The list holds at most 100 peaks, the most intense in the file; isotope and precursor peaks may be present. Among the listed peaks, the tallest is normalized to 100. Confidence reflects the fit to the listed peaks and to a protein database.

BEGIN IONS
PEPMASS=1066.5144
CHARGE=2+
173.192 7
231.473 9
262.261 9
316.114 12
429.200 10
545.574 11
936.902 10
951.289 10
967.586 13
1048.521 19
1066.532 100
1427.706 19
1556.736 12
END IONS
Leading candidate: [Acetyl]-ASDIFEEDTDGSIVSIHVR - 90%
Modified residues: acetylation on the N-terminus | Error: +3.4 ppm | Protein match: Structural maintenance of chromosomes protein 6 (LOC113496771, A0A7E5VU79) | Residues: 2-20 | Precursor neutral mass: 2131.014 Da | Stretches of unproven order: A1-D3, E7-D10, G11-R19
Identified fragments: 316.114 b3, 429.200 b4, 967.586 y9, 1427.706 y13, 1556.736 y14

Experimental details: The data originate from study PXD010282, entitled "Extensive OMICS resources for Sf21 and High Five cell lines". Organisms in this study: Spodoptera frugiperda and Trichoplusia ni. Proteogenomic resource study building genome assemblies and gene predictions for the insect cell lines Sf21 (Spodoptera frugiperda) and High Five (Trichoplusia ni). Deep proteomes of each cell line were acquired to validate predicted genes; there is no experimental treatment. The sample: strain: High Five; material: cells; extract: tryptic peptides, high pH reversed-phase prefractionated; method: MaxQuant Andromeda peak list, HCD FTMS. The proteins were cleaved with trypsin. Charge deconvolution was applied to those fragments whose charge was readable.